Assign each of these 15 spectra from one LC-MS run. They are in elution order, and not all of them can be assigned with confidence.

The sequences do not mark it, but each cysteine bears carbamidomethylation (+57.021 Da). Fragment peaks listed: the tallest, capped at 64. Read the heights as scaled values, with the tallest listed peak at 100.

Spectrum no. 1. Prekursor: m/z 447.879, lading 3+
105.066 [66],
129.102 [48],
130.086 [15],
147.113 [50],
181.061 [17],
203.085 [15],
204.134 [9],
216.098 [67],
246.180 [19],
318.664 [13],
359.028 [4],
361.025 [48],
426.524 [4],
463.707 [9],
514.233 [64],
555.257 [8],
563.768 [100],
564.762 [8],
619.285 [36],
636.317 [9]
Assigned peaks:
147.11 y1+ +K
204.13 y2+ +G
463.71 y7++
514.23 y8++ +T
563.77 y9++ +V
216.10 b2+ +SQ
129.10 y1-H2O+
130.09 y1-NH3+
555.26 y9-NH3++
619.29 y10-NH3++
Peptide call: SQVTCRYENGK (almost certain)
PTMs: only the fixed ones; Taxon: Pseudomonas putida

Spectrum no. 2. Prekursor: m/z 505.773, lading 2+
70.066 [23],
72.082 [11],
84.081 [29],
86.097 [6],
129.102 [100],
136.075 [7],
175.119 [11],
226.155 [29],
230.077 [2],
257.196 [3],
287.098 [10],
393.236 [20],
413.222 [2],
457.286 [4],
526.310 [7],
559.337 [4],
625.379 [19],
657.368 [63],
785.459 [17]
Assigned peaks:
175.12 y1+ +R
413.22 y3+ +HT
526.31 y4+ +I
625.38 y5+ +V
230.08 b2+ +DN
287.10 b3+ +G
72.08 Imm-V
86.10 Imm-L/I
Peptide call: DNGVVIHTR (almost certain)
PTMs: none; Taxon: Pseudomonas putida

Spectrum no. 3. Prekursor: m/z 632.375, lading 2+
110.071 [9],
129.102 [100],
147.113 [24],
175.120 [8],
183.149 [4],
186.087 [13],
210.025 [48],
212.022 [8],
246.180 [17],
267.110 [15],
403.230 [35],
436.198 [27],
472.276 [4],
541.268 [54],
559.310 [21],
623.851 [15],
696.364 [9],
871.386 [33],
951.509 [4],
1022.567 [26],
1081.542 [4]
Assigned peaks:
147.11 y1+ +K
246.18 y2+ +V
472.28 y4+ +PE
559.31 y5+ +S
696.36 y6+ +H
951.51 y9+ +AAL
1022.57 y10+ +A
129.10 y1-H2O+
623.85 precursor-NH3++
110.07 Imm-H
Peptide call: KLAAALHSPEVK (almost certain)
PTMs: none; Taxon: Pseudomonas putida

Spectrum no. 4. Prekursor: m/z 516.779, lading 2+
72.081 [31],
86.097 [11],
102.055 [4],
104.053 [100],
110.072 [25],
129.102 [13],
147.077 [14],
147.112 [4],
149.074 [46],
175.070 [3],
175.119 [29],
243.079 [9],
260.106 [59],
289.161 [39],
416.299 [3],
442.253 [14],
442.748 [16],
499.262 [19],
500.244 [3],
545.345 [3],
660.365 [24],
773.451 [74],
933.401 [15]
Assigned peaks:
147.11 y1+ +K
416.30 y3+ +IR
545.35 y4+ +E
660.37 y5+ +D
773.45 y6+ +L
260.11 b2+ +MQ
129.10 y1-H2O+
442.25 y7-H2O++
442.75 y7-NH3++
243.08 b2-NH3+
86.10 Imm-L/I
102.06 Imm-E
104.05 Imm-M
Peptide call: MQLDEIRK (almost certain)
PTMs: none; Taxon: Pseudomonas putida

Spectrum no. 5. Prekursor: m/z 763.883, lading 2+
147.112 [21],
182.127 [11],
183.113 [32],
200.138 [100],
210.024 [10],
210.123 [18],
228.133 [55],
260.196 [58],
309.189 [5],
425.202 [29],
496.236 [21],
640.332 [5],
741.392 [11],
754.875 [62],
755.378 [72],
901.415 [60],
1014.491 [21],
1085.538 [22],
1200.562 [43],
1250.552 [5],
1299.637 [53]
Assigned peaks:
147.11 y1+ +K
260.20 y2+ +I
640.33 y5+ +HQD
741.39 y6+ +T
901.42 y7+ +C
1014.49 y8+ +I
1085.54 y9+ +A
1200.56 y10+ +D
1299.64 y11+ +V
228.13 b2+ +QV
210.12 b2-H2O+
309.19 b3-H2O+
425.20 b4-NH3+
496.24 b5-NH3+
1250.55 b11-NH3+
200.14 a2+
754.88 precursor-H2O++
755.38 precursor-H2O++ iso1
Peptide call: QVVDAICTHQDIK (almost certain)
PTMs: only the fixed ones; Taxon: Pseudomonas putida

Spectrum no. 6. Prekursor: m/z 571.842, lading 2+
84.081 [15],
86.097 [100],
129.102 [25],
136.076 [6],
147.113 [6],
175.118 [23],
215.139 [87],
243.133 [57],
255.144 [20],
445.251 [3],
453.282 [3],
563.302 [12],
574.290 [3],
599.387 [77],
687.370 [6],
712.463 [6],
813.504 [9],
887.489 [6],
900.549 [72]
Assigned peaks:
147.11 y1+ +K
599.39 y6+
712.46 y7+ +L
813.50 y8+ +T
900.55 y9+ +S
243.13 b2+ +LE
129.10 y1-H2O+
215.14 a2+
453.28 int. PGLGK
84.08 Imm-K-NH3
86.10 Imm-L/I
Peptide call: LESTLPGLGKK (almost certain)
PTMs: none; Taxon: Pseudomonas putida

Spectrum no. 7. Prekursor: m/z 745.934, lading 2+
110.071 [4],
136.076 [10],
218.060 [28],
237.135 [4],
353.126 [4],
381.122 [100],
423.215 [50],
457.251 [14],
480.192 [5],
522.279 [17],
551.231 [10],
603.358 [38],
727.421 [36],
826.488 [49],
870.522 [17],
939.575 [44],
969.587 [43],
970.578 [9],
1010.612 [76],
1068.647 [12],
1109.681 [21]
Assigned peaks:
457.25 y4+
870.52 y8+
969.59 y9+ +V
1068.65 y10+ +V
603.36 y11++ +H
423.22 b3+ +VWH
522.28 b4+ +V
110.07 Imm-H
Peptide call: VWHVVATLKPGQR (highly likely)
PTMs: none; Taxon: Pseudomonas putida
Probable second peptide in the scan: CGYVAIVGRPNVGK, 2+, precursor 745.40. Ions: b2+ 218.06, b3+ 381.12, b4+ 480.19, b5+ 551.23, y7+ 727.42, y8+ 826.49, y9+ 939.58, y10+ 1010.61, y11+ 1109.68

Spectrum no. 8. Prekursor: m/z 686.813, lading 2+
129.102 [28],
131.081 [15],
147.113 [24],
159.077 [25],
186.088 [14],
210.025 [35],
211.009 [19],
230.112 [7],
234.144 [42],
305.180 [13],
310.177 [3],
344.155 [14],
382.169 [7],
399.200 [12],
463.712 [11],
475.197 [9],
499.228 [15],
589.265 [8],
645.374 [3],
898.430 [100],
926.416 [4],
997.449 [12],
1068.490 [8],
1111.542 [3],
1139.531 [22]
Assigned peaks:
147.11 y1+ +K
310.18 y2+ +Y
898.43 y8+
159.08 b2+ +SA
230.11 b3+ +A
344.16 b4+ +N
475.20 b5+ +M
129.10 y1-H2O+
131.08 a2+
186.09 int. AN
589.27 int. PAGFTD
Peptide call: SAANMPAGFTDYK (almost certain)
PTMs: none; Taxon: Pseudomonas putida

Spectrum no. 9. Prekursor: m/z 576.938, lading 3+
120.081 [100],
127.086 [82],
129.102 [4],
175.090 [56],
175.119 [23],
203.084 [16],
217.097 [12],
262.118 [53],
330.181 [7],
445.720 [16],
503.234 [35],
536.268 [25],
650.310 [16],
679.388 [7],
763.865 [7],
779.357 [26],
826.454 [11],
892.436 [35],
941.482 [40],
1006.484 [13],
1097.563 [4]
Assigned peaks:
175.12 y1+ +R
679.39 y5+
826.45 y6+ +F
941.48 y7+ +D
1097.56 y9+ +GV
763.87 y13++
203.08 b2+ +AM
175.09 a2+
120.08 Imm-F
Peptide call: AMEDANGVDFTQFKR (highly likely)
PTMs: none; Taxon: Pseudomonas putida

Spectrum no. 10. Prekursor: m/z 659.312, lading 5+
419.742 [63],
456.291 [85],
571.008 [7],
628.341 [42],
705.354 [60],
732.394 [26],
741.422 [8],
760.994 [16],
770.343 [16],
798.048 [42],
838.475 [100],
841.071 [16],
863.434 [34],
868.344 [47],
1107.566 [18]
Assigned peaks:
456.29 y4+
628.34 y6+ +GD
741.42 y7+ +L
838.48 y8+ +P
419.74 y8++
868.34 b9+
Peptide call: AGPHSTSDDPSKYRPADDWSHFPLGDPIAR (about even)

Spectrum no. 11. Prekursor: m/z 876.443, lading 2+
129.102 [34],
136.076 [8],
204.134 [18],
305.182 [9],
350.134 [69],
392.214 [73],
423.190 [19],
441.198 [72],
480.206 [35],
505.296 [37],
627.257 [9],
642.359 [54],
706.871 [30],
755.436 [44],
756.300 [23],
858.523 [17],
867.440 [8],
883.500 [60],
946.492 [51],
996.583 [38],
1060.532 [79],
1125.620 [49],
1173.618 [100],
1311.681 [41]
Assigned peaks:
204.13 y2+ +GK
305.18 y3+ +T
392.21 y4+ +S
505.30 y5+ +L
642.36 y6+ +H
755.44 y7+ +L
883.50 y8+ +Q
996.58 y9+ +I
1125.62 y10+ +E
1311.68 y12+ +GE
706.87 y13++ +T
441.20 b4+
627.26 b6+ +GE
756.30 b7+ +E
129.10 y1-H2O+
423.19 b4-H2O+
480.21 b5-H2O+
867.44 precursor-H2O++
Peptide call: (pyro)-QDLTGEEIQLHLSTGK (almost certain)
PTMs: cyclisation to pyroglutamate on the N-terminus; Taxon: Pseudomonas putida

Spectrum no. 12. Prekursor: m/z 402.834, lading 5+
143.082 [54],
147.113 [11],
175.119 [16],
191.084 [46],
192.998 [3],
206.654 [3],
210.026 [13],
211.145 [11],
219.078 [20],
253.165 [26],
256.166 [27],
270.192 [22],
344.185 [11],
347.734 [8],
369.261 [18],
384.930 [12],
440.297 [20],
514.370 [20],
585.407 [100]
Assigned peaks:
147.11 y1+ +K
347.73 y6++
270.19 b2+ +LR
369.26 b3+ +V
440.30 b4+ +A
253.17 b2-NH3+
Peptide call: LRVAFELKEDDLHAILK (highly likely)
PTMs: none; Taxon: Pseudomonas putida

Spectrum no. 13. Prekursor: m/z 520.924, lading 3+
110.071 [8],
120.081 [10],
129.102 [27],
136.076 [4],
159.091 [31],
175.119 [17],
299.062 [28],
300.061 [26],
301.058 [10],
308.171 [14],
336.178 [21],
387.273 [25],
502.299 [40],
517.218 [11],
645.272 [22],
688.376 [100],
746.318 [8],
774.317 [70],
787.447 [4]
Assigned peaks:
175.12 y1+ +R
387.27 y3+ +LV
502.30 y4+ +D
688.38 y5+ +W
787.45 y6+ +V
517.22 b4+
645.27 b5+ +Q
774.32 b6+ +E
336.18 y5-NH3++
159.09 Imm-W
Peptide call: NRDMQEVWDLVR (almost certain)
PTMs: none; Taxon: Pseudomonas putida

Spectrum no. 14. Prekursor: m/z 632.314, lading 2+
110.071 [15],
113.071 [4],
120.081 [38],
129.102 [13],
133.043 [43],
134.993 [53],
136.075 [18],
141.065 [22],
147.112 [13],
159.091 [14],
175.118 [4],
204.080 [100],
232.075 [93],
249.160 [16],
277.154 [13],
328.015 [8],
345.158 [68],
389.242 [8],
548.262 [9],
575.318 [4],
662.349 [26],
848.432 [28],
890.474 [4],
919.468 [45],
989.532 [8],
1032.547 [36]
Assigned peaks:
147.11 y1+ +K
389.24 y3+ +LE
575.32 y4+ +W
662.35 y5+ +S
848.43 y6+ +W
919.47 y7+ +A
1032.55 y8+ +L
232.08 b2+ +CA
345.16 b3+ +L
129.10 y1-H2O+
133.04 a1+
204.08 a2+
159.09 Imm-W
Peptide call: CALAWSWLEK (almost certain)
PTMs: only the fixed ones; Taxon: Pseudomonas putida

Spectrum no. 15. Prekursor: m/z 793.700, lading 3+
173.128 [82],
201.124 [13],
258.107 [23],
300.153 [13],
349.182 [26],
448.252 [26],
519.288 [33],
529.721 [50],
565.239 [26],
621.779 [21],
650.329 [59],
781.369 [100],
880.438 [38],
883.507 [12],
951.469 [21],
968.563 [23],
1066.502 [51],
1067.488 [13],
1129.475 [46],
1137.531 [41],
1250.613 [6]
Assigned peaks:
349.18 y3+ +SSR
448.25 y4+ +V
519.29 y5+ +A
650.33 y6+ +M
781.37 y7+ +M
880.44 y8+ +V
951.47 y9+ +A
1066.50 y10+ +D
1137.53 y11+ +A
1250.61 y12+ +L
258.11 b2+ +EQ
1129.48 b12+
300.15 int. LAD
Peptide call: EQGTAEGADQAALADAVMMAVSSR (highly likely)
PTMs: none; Taxon: Pseudomonas putida

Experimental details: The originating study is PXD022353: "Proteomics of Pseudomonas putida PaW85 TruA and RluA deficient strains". Organism of origin: Pseudomonas putida KT2440. The sample: strain: PaW85 (KT2440 isogenic); material: whole cells; genotype: rluA deletion; medium: M9 glucose + casamino acids; time: mid-log phase. Digestion was done with trypsin. The mass spectrometer used for acquisition was LTQ Orbitrap XL.